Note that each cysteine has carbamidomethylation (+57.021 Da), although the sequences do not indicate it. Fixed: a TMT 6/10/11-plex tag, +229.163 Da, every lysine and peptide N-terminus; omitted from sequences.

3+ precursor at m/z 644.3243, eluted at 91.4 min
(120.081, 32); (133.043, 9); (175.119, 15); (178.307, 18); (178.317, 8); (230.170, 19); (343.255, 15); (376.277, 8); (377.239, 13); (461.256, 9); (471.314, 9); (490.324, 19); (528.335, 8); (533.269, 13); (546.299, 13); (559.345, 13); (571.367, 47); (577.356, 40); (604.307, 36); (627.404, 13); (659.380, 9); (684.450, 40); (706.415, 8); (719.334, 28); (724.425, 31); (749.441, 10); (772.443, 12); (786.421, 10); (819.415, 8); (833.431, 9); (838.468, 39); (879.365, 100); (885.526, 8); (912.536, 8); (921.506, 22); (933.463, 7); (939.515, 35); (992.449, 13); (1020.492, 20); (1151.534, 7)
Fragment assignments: 120.081: F immonium, 133.043: C(cam) immonium, 175.119: y1+, 230.170: tag ion, 377.239: b1+, 490.324: b2+, 533.269: y4+, 559.345: b3-H2O+, 577.356: b3+, 604.307: y5+, 706.415: b4-H2O+, 719.334: y6+, 724.425: b4+, 838.468: b5+, 879.365: y7+, 921.506: b6-H2O+, 939.515: b6+, 992.449: y8+
Proposed sequence: FISFNTICDATQER
Assignment confidence: secure, 99%
Chemical formula: C81[13C]4H132N21[15N]O27S; Theoretical neutral mass: 1929.9458 Da; Precursor error: +2.8 ppm; Cleavages seen: 11 of 13; Measured neutral mass: 1929.951 Da; Peptide ends: one end was not made by the enzyme

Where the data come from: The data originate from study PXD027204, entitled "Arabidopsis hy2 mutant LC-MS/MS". Derived from Arabidopsis thaliana. Sample conditions: strain: Col-4; material: seedlings; genotype: wild type; medium: half-strength Murashige and Skoog, 1% sucrose, agar; fraction: 5. The digest was prepared with trypsin. Instrument used: Orbitrap Fusion Lumos. Fragmentation used: HCD.